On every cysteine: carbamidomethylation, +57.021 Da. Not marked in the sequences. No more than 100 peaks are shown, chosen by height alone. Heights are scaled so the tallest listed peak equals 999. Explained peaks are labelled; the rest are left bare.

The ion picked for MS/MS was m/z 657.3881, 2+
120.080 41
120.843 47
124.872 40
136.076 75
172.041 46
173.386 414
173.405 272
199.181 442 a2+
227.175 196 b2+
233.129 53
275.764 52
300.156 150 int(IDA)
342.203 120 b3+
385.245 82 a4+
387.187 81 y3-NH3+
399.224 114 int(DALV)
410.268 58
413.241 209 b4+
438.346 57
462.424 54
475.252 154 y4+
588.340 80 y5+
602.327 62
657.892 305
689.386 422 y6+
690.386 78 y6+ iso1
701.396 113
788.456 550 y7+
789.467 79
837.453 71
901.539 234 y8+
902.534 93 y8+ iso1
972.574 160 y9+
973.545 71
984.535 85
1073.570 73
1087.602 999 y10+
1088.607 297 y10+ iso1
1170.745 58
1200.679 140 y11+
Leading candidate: IIDALVTLAQEK
ID confidence: near certain, 99%
Modified residues: none
Elemental formula: C59H104N14O19
Monoisotopic mass: 1312.7602 Da
Mass error: +1.1 ppm
Cleavages seen: 8 of 11
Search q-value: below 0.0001
Source protein: Thiol:disulfide interchange protein CycY (cycY, A0A0D8FTV3)
Taxon: Ferrimicrobium acidiphilum
Order not fixed by the main ion series: A9-K12

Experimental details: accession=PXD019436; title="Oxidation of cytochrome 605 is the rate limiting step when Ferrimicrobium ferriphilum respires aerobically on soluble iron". Organism of origin: Ferrimicrobium acidiphilum DSM 19497. The peptides result from digestion with trypsin. Spectra were recorded on Orbitrap Fusion using HCD fragmentation.